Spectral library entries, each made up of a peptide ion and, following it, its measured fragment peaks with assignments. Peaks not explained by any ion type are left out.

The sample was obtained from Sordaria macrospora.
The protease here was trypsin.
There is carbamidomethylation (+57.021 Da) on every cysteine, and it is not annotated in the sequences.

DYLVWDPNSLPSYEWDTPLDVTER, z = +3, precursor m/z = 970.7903
212.103 12 PN internal
213.160 2 LV internal
251.103 33 a2
279.097 64 b2
281.124 7 PNS-H2O internal
293.114 4 YE internal
299.135 12 PNS internal
302.113 3 WD internal
304.161 2 y2
326.172 3 PLD internal
392.181 70 b3
401.182 7 VWD internal
405.210 15 y3
412.221 6 PNSL internal
414.161 4 DPNS internal
477.199 20 PSYE internal
491.251 24 b4
504.276 23 y4
619.303 13 y5
663.271 5 PSYEW internal
677.323 9 b5
732.385 7 y6
778.302 20 PSYEWD internal
812.400 5 y7-NH3
829.442 100 y7
930.488 50 y8
1045.515 47 y9
1186.541 3 b10-NH3
1214.570 3 y10-NH3
1231.586 21 y10
1360.619 13 y11
1610.728 2 y13
1689.762 3 y14-H2O
1707.793 13 y14
Estimated probability: 0.99

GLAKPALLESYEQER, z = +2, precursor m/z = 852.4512
143.118 3 a2
169.097 2 PA internal
171.113 5 b2
175.119 2 y1
200.139 18 AK internal
242.150 2 b3
282.181 2 PAL internal
352.234 2 b4-H2O
432.220 2 y3
651.416 1 b7
667.832 3 y11 2+
724.327 1 y5
731.878 5 y12 2+
811.358 5 y6
940.400 7 y7
1053.482 9 y8
1166.562 6 y9
1237.605 6 y10
1316.648 2 y11-H2O
1317.629 2 y11-NH3
1334.650 100 y11
1462.750 2 y12
Estimated probability: 0.99

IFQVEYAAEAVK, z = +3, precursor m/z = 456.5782
102.055 30 immonium E
115.086 4 AA-CO internal
120.081 18 immonium F
129.102 9 y1-H2O
130.086 7 y1-NH3
136.076 100 immonium Y
143.082 8 AA internal
147.113 22 y1
173.091 4 AE-CO internal
200.140 4 QV-CO internal
201.087 16 AE internal
207.113 5 YA-CO internal
211.107 3 VE-H2O internal
228.134 7 QV internal
229.118 4 VE internal
233.165 18 a2
235.107 3 YA internal
246.181 15 y2
261.160 13 b2
272.123 32 AAE internal
276.134 21 FQ internal
317.218 22 y3
339.163 2 QVE-H2O internal
343.159 12 AAEA internal
357.176 6 QVE internal
371.194 2 AEAV internal
375.203 6 FQV internal
389.218 41 b3
428.248 7 y4-H2O
446.259 20 y4
460.293 7 a4
471.264 1 b4-NH3
488.288 12 b4
504.242 5 FQVE internal
517.300 54 y5
588.335 38 y6
617.328 9 b5
751.402 19 y7
880.435 3 y8
Estimated probability: 0.99